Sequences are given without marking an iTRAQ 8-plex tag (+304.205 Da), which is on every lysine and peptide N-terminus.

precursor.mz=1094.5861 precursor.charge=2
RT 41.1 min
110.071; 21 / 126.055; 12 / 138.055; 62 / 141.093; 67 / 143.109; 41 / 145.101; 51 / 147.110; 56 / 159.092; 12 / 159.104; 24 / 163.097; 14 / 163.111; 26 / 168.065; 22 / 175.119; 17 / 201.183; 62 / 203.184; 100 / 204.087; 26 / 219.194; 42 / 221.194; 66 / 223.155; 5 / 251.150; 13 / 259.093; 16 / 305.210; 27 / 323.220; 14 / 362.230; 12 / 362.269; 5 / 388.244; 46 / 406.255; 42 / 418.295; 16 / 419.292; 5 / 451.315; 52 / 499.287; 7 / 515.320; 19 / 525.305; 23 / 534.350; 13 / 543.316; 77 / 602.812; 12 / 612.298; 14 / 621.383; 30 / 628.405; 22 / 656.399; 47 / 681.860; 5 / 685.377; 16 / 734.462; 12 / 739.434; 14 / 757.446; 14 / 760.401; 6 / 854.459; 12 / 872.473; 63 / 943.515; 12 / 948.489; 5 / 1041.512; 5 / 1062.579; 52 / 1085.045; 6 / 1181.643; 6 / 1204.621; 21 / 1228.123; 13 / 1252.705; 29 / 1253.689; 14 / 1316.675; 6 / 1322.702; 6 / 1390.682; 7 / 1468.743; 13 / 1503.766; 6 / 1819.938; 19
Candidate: THITN[Deamidated]AFNWLSM[Oxidation]K (prob. 0.99)
Molecular formula: C85[13C]14H154N24[15N]2O27S | Mass error: -1.4 ppm | Bonds covered: 10 of 12 | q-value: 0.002 | Order not fixed by the main ion series: F7-N8, S11-M12
Interpreted peaks:
451.315	y1
685.377	y3
1316.675	y8
406.255	b1
543.316	b2
656.399	b3
757.446	b4
872.473	b5
943.515	b6
1204.621	b8
602.812	b8++
1390.682	b9
1503.766	b10
534.350	y2-CH4SO
621.383	y3-CH4SO
734.462	y4-CH4SO
525.305	b2-H2O
739.434	b4-H2O
854.459	b5-H2O
515.320	a2
628.405	a3
1062.579	prec-CH4SO++
110.071	imm(H)
159.092	imm(W)
305.210	intact tag

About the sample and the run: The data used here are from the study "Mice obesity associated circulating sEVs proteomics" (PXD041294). The study asks how obesity changes the protein cargo of circulating small extracellular vesicles (sEVs) and how this affects breast cancer. Plasma sEVs from C57BL/6 mice fed a high fat diet or a matched control diet (4 female and 4 male each) were profiled by iTRAQ 8-plex quantitative proteomics, with all groups pooled into one labelled mixture. Conditions of this sample: organism: Mus musculus; strain: C57BL/6; material: circulating small extracellular vesicles from blood; extract: ultracentrifugation-purified small extracellular vesicles, tryptic peptides; diet: control diet and high fat diet samples mixed (iTRAQ). Digestion: trypsin. The mass spectrometer was Q Exactive.